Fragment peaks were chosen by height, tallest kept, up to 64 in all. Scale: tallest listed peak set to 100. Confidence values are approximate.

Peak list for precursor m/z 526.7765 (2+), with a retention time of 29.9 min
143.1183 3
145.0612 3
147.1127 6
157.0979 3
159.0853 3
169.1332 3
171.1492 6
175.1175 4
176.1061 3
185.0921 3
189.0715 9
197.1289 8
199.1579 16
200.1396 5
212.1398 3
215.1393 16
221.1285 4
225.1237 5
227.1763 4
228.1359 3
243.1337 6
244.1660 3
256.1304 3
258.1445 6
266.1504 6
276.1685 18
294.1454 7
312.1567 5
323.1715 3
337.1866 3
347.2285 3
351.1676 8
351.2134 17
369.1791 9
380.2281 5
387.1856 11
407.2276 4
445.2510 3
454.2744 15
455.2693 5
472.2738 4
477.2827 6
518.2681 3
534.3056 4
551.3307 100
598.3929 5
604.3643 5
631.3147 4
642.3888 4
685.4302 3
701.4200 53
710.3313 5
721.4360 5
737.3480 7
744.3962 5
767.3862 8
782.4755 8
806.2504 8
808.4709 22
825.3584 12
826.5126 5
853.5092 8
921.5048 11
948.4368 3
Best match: MGYPGTVSIK (near certain)
Elemental formula: C47H77N11O14S
Precursor error: +1.2 ppm
Explained intensity: 19%
Residues the ladder does not order: G5-V7, S8-I9
Ion assignments:
- y1, 147.1127
- y3, 347.2285
- y6, 604.3643
- y7, 701.4200
- y7²⁺, 351.2134
- y9, 921.5048
- b2, 189.0715
- prec-NH3²⁺, 518.2681

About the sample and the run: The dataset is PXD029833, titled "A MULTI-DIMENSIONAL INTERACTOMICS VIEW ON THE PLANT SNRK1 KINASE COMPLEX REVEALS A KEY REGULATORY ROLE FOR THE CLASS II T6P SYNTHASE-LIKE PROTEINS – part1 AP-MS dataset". The specimen is from Arabidopsis thaliana. The digest was prepared with trypsin.